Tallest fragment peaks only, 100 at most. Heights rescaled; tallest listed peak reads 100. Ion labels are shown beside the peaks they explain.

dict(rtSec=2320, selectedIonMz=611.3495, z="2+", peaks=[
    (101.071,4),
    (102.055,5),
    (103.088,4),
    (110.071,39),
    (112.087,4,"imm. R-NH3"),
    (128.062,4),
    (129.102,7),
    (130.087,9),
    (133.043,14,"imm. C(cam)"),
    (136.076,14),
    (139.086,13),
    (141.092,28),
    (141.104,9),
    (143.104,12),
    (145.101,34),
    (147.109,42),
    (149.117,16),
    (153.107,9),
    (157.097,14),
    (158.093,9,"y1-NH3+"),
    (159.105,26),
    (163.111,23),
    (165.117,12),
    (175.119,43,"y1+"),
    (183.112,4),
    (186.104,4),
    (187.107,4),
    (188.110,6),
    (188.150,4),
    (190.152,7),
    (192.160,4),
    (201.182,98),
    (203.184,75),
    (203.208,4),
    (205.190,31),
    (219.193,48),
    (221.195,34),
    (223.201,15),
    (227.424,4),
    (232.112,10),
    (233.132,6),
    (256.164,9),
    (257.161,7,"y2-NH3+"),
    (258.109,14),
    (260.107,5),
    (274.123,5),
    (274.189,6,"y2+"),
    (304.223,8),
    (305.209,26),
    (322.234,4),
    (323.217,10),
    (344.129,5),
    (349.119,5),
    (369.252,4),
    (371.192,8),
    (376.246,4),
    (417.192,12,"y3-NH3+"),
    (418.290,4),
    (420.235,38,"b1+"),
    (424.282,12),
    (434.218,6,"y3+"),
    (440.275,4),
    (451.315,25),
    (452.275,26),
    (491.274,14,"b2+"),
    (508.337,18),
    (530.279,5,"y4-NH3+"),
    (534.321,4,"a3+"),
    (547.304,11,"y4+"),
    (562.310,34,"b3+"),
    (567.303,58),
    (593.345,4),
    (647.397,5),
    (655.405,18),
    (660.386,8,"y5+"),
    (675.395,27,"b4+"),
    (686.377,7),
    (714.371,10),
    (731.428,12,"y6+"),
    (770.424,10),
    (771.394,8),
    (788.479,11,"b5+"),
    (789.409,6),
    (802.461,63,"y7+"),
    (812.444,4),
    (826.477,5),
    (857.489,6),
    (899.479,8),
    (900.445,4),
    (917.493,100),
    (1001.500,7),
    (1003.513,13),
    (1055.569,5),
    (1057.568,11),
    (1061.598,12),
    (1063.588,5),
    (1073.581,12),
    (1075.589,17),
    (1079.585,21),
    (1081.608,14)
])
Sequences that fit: {"(+304.21)-DAALLC(+57.02)VR": "very high, 99%"}
Modified residues: an iTRAQ 8-plex tag on the N-terminus and carbamidomethylation on C6; Chemical formula: C45[13C]7H92N15[15N]O15S; Explained intensity: 21%; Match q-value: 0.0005; Measured neutral mass: 1220.684 Da

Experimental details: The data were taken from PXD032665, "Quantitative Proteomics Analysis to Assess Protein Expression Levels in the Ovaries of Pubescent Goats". Taxon: Capra hircus. Sample details: strain: Anhui white goat; material: ovary; itraq mix: prepubertal and pubertal ovaries. Peptides were produced with trypsin as the protease. The data come from Q Exactive HF.